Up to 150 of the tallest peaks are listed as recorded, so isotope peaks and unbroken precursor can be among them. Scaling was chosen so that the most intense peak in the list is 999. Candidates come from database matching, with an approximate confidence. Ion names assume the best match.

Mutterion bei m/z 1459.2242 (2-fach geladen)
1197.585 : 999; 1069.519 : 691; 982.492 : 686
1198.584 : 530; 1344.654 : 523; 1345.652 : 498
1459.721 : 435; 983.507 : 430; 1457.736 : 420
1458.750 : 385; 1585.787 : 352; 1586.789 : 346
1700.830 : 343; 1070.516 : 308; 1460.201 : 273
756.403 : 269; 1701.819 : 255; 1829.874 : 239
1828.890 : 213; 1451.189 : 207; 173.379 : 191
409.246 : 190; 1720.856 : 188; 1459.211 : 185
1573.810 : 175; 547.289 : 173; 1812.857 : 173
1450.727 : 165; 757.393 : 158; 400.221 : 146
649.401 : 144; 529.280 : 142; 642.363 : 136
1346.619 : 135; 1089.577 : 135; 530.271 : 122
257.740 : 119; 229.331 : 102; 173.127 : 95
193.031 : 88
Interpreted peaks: y11 1197.585, y9 1069.519, y8 982.492, y11+i 1198.584, y12 1344.654, y12+i 1345.652, y15 1585.787, y15+i 1586.789, y16 1700.830, y9+i 1070.516, y6 756.403, y16+i 1701.819, y17 1828.890, y3 409.246, b15 1573.810, b5 547.289, p-NH3^2 1450.727, b8-NH3 757.393, b4 400.221, b5-H2O 529.280, b6-H2O 642.363, b10 1089.577
Best hit: TLNAFLGGLW(ox)QDGALFGASPEEAFYVK
Confidence: low, 40%
Lower-ranked matches: none close
Neutral mass: 2916.434 Da

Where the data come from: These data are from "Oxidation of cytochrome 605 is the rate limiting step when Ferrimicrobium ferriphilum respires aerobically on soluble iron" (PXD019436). Sample species: Ferrimicrobium acidiphilum DSM 19497. Experimental condition: strain: DSM 19497; material: cells. The enzyme used for digestion was trypsin. Mass spectrometer Orbitrap Fusion, fragmentation HCD.